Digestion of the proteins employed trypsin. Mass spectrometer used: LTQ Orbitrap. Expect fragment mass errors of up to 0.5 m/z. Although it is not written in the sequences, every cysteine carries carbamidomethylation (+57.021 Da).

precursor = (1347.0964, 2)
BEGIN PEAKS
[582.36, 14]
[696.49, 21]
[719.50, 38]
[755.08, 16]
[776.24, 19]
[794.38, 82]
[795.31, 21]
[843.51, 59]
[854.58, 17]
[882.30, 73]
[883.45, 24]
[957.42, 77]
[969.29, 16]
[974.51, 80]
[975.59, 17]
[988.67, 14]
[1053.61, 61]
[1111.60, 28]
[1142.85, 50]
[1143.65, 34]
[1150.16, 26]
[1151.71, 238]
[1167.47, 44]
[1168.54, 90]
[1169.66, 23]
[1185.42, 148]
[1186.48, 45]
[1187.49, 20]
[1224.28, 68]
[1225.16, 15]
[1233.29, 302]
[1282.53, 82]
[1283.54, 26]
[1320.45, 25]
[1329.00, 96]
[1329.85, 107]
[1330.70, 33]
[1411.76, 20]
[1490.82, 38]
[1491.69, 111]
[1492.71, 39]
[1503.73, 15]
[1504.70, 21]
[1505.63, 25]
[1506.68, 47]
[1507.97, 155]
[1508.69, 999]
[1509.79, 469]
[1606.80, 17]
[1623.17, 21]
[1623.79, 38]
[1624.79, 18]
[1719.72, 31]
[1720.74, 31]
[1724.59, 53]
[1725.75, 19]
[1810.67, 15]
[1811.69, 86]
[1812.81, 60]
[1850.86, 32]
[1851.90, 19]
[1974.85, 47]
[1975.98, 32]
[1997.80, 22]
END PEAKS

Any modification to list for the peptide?
Yes, it bears a heavy SILAC label on R22.

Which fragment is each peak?
582.36 → y_4
696.49 → y_5
843.51 → y_6
974.51 → y_7
1111.60 → y_8
1168.54 → y_9
1508.69 → y_12
1623.79 → y_13
1724.59 → y_14
1811.69 → y_15
1974.85 → y_16
1151.71 → y_19^2
1233.29 → y_20^2
719.50 → b_6
882.30 → b_7
1185.42 → b_10
1719.72 → b_15
1850.86 → b_16
1997.80 → b_17
957.42 → y_7-NH3
1490.82 → y_12-H2O
1491.69 → y_12-NH3
1167.47 → b_10-H2O
1282.53 → y_10 or b_11
883.45 → b_7 isotope
975.59 → y_7 isotope
1169.66 → y_9 isotope
1186.48 → b_10 isotope
1492.71 → y_12-NH3 isotope
1509.79 → y_12 isotope
1624.79 → y_13 isotope
1720.74 → b_15 isotope
1725.75 → y_14 isotope
1812.81 → y_15 isotope
1851.90 → b_16 isotope
1975.98 → y_16 isotope

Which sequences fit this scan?
VEYPVMYSTDPENGHMFNCIQR(+6)
Posterior probability: 99%

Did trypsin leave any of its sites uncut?
None present.

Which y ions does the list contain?
y4, y5, y6, y7, y8, y9, y12, y13, y14, y15, y16, y19 and y20.

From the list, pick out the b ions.
b6, b7, b10, b15, b16 and b17.

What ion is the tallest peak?
The peak at m/z 1508.69 is assigned to y_12, which represents the last 12 residues (PENGHMFNCIQR), charge 1+.